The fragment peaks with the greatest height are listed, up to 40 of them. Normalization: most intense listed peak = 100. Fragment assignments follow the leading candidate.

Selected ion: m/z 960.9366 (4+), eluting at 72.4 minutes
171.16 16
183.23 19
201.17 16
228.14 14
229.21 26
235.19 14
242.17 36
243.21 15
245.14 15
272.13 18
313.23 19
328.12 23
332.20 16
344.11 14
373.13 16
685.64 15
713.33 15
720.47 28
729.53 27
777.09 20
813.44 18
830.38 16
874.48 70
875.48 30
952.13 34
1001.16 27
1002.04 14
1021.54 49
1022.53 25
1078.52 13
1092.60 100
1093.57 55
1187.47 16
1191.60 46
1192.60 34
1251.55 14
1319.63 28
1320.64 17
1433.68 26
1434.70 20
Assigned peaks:
729.53 b14++
1001.16 b19++
777.09 b22+++ or b15-H2O++
201.17 y2-NH3 or b2-H2O
332.20 y3 or b3
1251.55 y11
1078.52 b11
Sequence: AFITHAGSHGVYESIC[+57.0215]NGVPMVMMPLFGDQM[+15.9949]DNAK
Confidence: uncertain
Alternatives: AFITHAGSHGVYESIC[+57.0215]NGVPMVM[+15.9949]MPLFGDQMDNAK, outside chance; AFITHAGSHGVYESIC[+57.0215]NGVPMVMM[+15.9949]PLFGDQMDNAK, outside chance
These differ only in where the modification sits.

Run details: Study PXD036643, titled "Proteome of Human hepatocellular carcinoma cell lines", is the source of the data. This one is from Homo sapiens. Conditions of this sample: run type: fraction series; strain: HCCLM3; material: cultured cells; health: hepatocellular carcinoma; medium: DMEM with 10% fetal bovine serum; extract: whole-cell lysate tryptic peptides, high-pH reversed-phase fractionated; fraction: 1. The protease used was trypsin. Instrument and fragmentation method: Q Exactive HF, HCD. Fragments were measured at unit resolution, so match them within 0.5 m/z.